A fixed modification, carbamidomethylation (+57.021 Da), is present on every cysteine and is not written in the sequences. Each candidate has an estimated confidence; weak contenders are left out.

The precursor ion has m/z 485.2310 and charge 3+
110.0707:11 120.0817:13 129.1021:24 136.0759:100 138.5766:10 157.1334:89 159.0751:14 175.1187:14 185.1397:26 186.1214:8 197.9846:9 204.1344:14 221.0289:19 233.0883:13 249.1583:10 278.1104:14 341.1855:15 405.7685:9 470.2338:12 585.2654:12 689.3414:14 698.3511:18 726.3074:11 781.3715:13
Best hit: AIYNFM(ox)LDEHGK (prob. 90%)
Mods: oxidation on M6; Monoisotopic mass: 1452.6708 Da; Matched intensity: 60%; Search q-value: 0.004; Protein: Serine--tRNA ligase (serS, Q04M63); Location: 176-187
Ions assigned: 110.07 immonium H | 120.08 immonium F | 129.10 y1-H2O+ | 136.08 immonium Y | 157.13 a2+ | 204.13 y2+ | 470.23 y4+ | 585.27 y5+ | 698.35 y6+

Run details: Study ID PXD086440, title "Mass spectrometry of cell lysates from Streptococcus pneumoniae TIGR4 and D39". Organisms in this study: Streptococcus pneumoniae TIGR4 and Streptococcus pneumoniae D39. Digestion was done with trypsin. Data acquired on Q Exactive HF.